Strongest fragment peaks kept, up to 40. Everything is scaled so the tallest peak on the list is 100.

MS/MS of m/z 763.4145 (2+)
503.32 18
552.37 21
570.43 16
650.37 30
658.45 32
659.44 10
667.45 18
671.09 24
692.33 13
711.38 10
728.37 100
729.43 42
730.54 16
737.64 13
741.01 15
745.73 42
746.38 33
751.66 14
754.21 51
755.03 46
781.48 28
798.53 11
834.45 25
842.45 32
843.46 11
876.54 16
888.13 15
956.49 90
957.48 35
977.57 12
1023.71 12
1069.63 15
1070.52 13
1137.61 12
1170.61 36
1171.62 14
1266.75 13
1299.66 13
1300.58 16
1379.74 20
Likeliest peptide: LLETLNNPQNEIK
Est. probability: 0.99
Mods: none
Calculated mass: 1524.8148 Da
Error: -0.2 ppm
Explained intensity: 65%
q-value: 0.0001
Measured neutral mass: 1524.814 Da
Residues the ladder does not order: P8-Q9
Fragment assignments:
503.32: y4
728.37: y6
842.45: y7
956.49: y8
1069.63: y9
1170.61: y10
1299.66: y11
650.37: y11++
570.43: b5
798.53: b7
1023.71: b9
1137.61: b10
1266.75: b11
1379.74: b12
711.38: y6-NH3
552.37: b5-H2O
667.45: b6-NH3
781.48: b7-NH3
754.21: precursor-H2O++
729.43: y6 iso1
843.46: y7 iso1
957.48: y8 iso1
1171.62: y10 iso1

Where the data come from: Species in the dataset: Bathymodiolus thermophilus and Bathymodiolus azoricus. Sample details: material: gill tissue. enzyme=trypsin. Fragment m/z values are accurate only to about 0.5.